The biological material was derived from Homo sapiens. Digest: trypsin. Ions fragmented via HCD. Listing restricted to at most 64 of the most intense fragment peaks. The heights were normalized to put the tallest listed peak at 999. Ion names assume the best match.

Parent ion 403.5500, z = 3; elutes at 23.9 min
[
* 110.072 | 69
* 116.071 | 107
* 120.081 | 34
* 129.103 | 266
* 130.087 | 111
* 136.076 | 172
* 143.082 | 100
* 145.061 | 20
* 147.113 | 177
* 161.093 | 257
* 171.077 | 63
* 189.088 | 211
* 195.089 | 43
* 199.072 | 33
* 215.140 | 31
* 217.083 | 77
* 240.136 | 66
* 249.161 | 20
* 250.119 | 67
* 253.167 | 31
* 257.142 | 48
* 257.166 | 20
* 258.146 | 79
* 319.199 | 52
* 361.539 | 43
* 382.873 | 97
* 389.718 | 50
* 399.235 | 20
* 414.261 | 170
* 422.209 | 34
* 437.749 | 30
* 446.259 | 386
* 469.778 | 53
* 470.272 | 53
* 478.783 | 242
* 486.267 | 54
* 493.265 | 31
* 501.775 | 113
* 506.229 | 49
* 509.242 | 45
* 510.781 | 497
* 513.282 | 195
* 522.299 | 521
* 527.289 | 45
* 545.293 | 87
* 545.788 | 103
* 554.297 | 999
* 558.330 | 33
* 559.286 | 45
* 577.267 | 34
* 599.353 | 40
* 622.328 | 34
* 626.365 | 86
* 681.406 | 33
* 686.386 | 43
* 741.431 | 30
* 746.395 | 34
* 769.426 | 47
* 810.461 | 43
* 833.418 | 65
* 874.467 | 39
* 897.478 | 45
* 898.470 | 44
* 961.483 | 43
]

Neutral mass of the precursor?
1207.628 Da; that is (m/z − 1.00728) times 3.

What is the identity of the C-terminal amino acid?
Lysine, symbol K.

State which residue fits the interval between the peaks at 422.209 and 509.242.
It works out to 87.033, which fits serine (S) (residue mass 87.032).

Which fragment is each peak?
147.113,y1 +K
422.209,y3 +M(ox)Q
509.242,y4 +S
622.328,y5 +L
389.718,y6 2+ +R
446.259,y7 2+ +L
510.781,y8 2+ +E
554.297,y9 2+ +S
189.088,b2 +TS
129.103,y1-H2O
130.087,y1-NH3
258.146,y2-NH3
558.330,y5-CH4SO
414.261,y7-CH4SO 2+
437.749,y7-NH3 2+
478.783,y8-CH4SO 2+
501.775,y8-H2O 2+
522.299,y9-CH4SO 2+
545.293,y9-H2O 2+
545.788,y9-NH3 2+
171.077,b2-H2O
769.426,b7-H2O
161.093,a2
199.072,int(SE-H2O)
217.083,int(SE)
399.235,int(ELR)
486.267,int(SELR)

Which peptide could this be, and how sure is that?
TSELRLSM(ox)QK, 0.99

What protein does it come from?
Succinate dehydrogenase [ubiquinone] flavoprotein subunit, mitochondrial (SDHA, P31040), residues 508 to 517.

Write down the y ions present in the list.
y1, y3, y4, y5, y6, y7, y8 and y9.

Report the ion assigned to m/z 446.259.
At m/z 446.259 the ion is y7 2+, which denotes the last 7 residues (LRLSMQK), charge 2+.

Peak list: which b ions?
b2.